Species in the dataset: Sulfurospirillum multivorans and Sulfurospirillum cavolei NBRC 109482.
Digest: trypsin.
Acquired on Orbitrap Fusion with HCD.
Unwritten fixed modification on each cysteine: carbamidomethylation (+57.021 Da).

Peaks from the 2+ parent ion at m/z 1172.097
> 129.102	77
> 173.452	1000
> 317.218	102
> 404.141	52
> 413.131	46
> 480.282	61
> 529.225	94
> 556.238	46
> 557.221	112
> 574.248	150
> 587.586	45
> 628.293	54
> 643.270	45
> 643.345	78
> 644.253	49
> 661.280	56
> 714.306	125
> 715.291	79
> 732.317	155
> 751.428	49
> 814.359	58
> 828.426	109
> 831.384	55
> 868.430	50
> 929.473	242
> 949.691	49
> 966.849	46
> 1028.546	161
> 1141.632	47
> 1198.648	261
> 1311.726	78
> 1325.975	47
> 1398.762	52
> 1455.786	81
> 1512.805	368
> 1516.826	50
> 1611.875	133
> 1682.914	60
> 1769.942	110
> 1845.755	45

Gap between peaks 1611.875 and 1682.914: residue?
Gap 71.039: alanine (A), residue mass 71.037.

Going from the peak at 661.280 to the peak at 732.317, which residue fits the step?
The spacing comes out at 71.037. That corresponds to alanine (A), residue mass 71.037.

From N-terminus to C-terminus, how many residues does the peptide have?
It has 24 residues.

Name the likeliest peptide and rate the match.
- ASSDNVSAVGGSLGIVTGQYYGLK [99%]

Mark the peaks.
1512.805: y15+, 1198.648: y11+, 929.473: y8+, 1028.546: y9+, 732.317: b8+, 574.248: b6+, 1611.875: y16+, 714.306: b8-H2O+, 557.221: b6-NH3+, 1769.942: y18+, 828.426: y7+, 317.218: y3+, 1455.786: y14+, 715.291: b8-NH3+, 1311.726: y12+, 643.345: y5+, 129.102: y1-H2O+, 480.282: y4+, 1682.914: y17+, 814.359: b9-NH3+, 661.280: b7+, 831.384: b9+, 404.141: SSDN internal, 1398.762: y13+, 644.253: b7-NH3+, 1141.632: y10+, 556.238: b6-H2O+, 643.270: b7-H2O+

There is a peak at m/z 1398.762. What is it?
At m/z 1398.762: y13+, corresponding to the last 13 residues (SLGIVTGQYYGLK), charge 1+.

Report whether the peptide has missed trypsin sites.
None.

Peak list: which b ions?
b6, b7, b8 and b9.

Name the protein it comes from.
Porin (SMUL_3013, A0AA86DZD5, Sulfurospirillum multivorans), residues 50 to 73.